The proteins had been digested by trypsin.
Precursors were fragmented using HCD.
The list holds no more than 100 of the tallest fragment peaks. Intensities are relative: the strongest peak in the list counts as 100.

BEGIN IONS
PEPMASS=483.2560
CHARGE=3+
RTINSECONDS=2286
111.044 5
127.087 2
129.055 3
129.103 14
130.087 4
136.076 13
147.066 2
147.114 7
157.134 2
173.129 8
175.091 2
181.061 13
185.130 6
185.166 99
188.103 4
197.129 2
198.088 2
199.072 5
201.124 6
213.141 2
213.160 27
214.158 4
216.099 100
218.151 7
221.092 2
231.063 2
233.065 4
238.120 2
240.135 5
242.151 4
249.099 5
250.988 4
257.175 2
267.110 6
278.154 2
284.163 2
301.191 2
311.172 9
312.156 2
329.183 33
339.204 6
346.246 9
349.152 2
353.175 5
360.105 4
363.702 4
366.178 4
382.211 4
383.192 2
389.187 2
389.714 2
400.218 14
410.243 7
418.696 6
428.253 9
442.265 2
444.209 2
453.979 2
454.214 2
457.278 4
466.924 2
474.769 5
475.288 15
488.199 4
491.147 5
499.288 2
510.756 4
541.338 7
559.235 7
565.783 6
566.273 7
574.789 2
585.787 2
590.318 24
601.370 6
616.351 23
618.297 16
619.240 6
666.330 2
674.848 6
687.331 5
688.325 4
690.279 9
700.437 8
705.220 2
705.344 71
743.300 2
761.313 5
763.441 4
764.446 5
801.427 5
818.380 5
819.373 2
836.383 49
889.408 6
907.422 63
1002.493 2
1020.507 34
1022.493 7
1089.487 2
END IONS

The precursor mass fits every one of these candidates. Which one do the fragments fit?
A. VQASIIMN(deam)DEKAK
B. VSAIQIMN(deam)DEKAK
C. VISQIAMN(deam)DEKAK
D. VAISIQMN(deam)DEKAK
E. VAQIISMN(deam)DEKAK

It is C, VISQIAMN(deam)DEKAK. The b and y ion matches total 11 for A, 11 for B, 19 for C, 10 for D and 10 for E.

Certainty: near certain, 99%
Assigned peaks:
147.114 y1
218.151 y2
346.246 y3
475.288 y4
590.318 y5
705.344 y6
353.175 y6(2+)
836.383 y7
418.696 y7(2+)
907.422 y8
454.214 y8(2+)
1020.507 y9
510.756 y9(2+)
574.789 y10(2+)
618.297 y11(2+)
674.848 y12(2+)
213.160 b2
428.253 b4
541.338 b5
129.103 y1-H2O
130.087 y1-NH3
201.124 y2-NH3
457.278 y4-H2O
687.331 y6-H2O
688.325 y6-NH3
818.380 y7-H2O
889.408 y8-H2O
1002.493 y9-H2O
565.783 y10-H2O(2+)
566.273 y10-NH3(2+)
666.330 y12-NH3(2+)
410.243 b4-H2O
185.166 a2
157.134 int. IA-CO
185.130 int. IA
188.103 int. SQ-CO
198.088 int. SQ-H2O
216.099 int. SQ
231.063 int. N(deam)D
242.151 int. QI
311.172 int. ISQ-H2O
329.183 int. ISQ
360.105 int. N(deam)DE
400.218 int. SQIA
442.265 int. ISQI
444.209 int. DEKA
488.199 int. N(deam)DEK
491.147 int. MN(deam)DE